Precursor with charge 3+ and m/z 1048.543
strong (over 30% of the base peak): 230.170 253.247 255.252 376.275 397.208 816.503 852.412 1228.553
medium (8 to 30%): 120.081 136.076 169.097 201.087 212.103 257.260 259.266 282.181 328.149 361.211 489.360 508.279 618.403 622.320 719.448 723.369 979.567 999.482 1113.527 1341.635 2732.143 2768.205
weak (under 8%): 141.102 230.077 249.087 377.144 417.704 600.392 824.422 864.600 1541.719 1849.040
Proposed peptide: [TMT6plex]-MFNTEFNDIAENPALDLYPTELK[TMT6plex] (confidence 0.99)
Chemical formula: C137[13C]8H221N29[15N]2O44S
Species: Pisum sativum
Order not fixed by the main ion series: A10-E11, N12-L17
Annotated peaks:
376.275  y1
489.360  y2
618.403  y3
719.448  y4
816.503  y5
979.567  y6
361.211  b1
508.279  b2
622.320  b3
723.369  b4
852.412  b5
999.482  b6
1113.527  b7
1228.553  b8
1341.635  b9
1541.719  b11
600.392  y3-H2O
824.422  a5
141.102  internal-PA-CO
169.097  internal-PA
201.087  internal-AE
212.103  internal-NP
230.077  internal-ND
282.181  internal-PAL
328.149  internal-PTE
377.144  internal-FND
397.208  internal-PALD
120.081  F immonium
136.076  Y immonium
230.170  whole tag

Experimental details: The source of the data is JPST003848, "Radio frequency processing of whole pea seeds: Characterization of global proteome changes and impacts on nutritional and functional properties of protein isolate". This sample is of Lathyrus oleraceus subsp. oleraceus origin. Recorded for this sample: material: seed protein isolate. The digestion used trypsin. Instrument used: Q Exactive.